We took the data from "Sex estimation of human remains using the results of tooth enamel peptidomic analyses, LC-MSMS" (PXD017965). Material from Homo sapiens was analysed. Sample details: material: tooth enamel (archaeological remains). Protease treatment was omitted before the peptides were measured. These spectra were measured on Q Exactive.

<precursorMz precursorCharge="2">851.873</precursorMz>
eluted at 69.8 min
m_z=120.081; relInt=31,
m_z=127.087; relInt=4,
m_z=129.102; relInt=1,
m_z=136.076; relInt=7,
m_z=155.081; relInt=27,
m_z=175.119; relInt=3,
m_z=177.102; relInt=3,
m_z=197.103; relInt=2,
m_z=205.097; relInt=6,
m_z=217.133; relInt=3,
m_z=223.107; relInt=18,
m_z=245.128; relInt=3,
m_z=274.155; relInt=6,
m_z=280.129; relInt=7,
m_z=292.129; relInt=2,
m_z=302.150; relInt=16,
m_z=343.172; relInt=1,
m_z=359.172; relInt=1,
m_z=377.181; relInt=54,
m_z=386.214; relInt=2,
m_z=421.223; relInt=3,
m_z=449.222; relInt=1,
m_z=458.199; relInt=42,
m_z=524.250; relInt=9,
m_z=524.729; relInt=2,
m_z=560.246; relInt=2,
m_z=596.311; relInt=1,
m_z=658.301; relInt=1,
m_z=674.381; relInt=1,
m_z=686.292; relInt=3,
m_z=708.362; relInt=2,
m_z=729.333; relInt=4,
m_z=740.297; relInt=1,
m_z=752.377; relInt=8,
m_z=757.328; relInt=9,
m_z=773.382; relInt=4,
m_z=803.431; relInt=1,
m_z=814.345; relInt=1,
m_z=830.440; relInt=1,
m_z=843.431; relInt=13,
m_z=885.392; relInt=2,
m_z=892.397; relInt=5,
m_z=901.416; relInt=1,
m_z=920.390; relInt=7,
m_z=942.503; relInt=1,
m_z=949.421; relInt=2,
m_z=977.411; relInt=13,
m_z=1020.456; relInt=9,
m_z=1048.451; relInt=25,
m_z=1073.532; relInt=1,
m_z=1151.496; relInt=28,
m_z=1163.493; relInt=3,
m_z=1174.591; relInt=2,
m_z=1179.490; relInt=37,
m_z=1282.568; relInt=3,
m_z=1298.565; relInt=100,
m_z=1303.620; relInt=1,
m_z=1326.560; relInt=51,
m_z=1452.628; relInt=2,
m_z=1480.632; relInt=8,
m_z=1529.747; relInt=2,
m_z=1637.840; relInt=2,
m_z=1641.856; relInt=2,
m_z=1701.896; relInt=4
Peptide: GREDPMAYGAMFPGFG [0.99]
Formula: C76H107N19O22S2
Protein's organism: Homo sapiens
Marked peaks: 223.107 y2+; 280.129 y3+; 377.181 y4+; 524.250 y5+; 343.172 b3+; 458.199 b4+; 686.292 b6+; 757.328 b7+; 920.390 b8+; 977.411 b9+; 1048.451 b10+; 524.729 b10++; 1179.490 b11+; 1326.560 b12+; 1480.632 b14+; 205.097 y2-H2O+; 359.172 y4-H2O+; 197.103 b2-NH3+; 740.297 b7-NH3+; 658.301 a6+; 729.333 a7+; 892.397 a8+; 949.421 a9+; 1020.456 a10+; 1151.496 a11+; 1298.565 a12+; 127.087 int PG-CO; 155.081 int PG; 217.133 int FP-CO; 245.128 int FP; 292.129 int AYG; 302.150 int FPG; 120.081 imm(F); 136.076 imm(Y)